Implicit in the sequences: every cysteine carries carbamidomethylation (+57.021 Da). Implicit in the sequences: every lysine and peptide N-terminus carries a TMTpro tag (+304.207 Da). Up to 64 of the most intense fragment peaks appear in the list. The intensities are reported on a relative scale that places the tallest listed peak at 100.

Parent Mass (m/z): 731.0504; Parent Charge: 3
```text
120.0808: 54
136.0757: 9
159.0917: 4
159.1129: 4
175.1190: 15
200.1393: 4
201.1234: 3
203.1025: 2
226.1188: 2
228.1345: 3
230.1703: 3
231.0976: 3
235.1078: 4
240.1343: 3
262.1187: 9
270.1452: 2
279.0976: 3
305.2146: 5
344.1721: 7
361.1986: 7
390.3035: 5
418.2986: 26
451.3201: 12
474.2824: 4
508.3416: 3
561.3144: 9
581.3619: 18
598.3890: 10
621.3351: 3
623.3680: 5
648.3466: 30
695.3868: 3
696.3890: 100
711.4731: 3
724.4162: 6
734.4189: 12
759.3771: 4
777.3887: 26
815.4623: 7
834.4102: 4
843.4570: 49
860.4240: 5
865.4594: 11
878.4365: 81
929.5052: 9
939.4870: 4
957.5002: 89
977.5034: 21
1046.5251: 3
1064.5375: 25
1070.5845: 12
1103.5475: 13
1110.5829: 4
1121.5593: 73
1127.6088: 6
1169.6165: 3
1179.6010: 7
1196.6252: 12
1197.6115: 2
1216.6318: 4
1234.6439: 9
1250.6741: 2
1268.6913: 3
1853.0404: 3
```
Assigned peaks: 175.1190 [y1 +R], 361.1986 [y2 +W], 474.2824 [y3 +L], 561.3144 [y4 +S], 648.3466 [y5 +S], 777.3887 [y6 +E], 878.4365 [y7 +T], 977.5034 [y8 +V], 1064.5375 [y9 +S], 1121.5593 [y10 +G], 1234.6439 [y11 +L], 418.2986 [b1 +L], 581.3619 [b2 +Y], 696.3890 [b3 +D], 843.4570 [b4 +F], 957.5002 [b5 +N], 1070.5845 [b6 +L], 1127.6088 [b7 +G], 344.1721 [y2-NH3], 759.3771 [y6-H2O], 860.4240 [y7-H2O], 1046.5251 [y9-H2O], 1103.5475 [y10-H2O], 1216.6318 [y11-H2O], 939.4870 [b5-H2O], 1110.5829 [b7-NH3], 1196.6252 [b8-H2O], 1197.6115 [b8-NH3], 390.3035 [a1], 815.4623 [a4], 929.5052 [a5], 200.1393 [internal-NL-CO], 201.1234 [internal-VT], 203.1025 [internal-TE-CO], 228.1345 [internal-NL], 231.0976 [internal-TE], 262.1187 [internal-FN], 279.0976 [internal-YD], 120.0808 [imm F], 136.0757 [imm Y], 159.0917 [imm W], 305.2146 [cleaved tag]
Best hit: LYDFNLGSVTESSLWR 99%
Chemical formula: C94[13C]7H152N22[15N]2O30 | Calculated mass: 2190.1282 Da | Precursor error: +0.5 ppm | Matched intensity: 88% | Protein's organism: Rattus norvegicus | Observed mass: 2190.129 Da

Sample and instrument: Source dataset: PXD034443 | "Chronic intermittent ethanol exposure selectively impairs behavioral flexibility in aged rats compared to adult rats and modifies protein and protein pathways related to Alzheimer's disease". Sample organism: Rattus norvegicus. Sample details: material: hippocampus; time: young adult (8 weeks old at start); tmt mix: ethanol gavage and water gavage rats; fraction: 11. The digestion used trypsin. Measured on Q Exactive HF.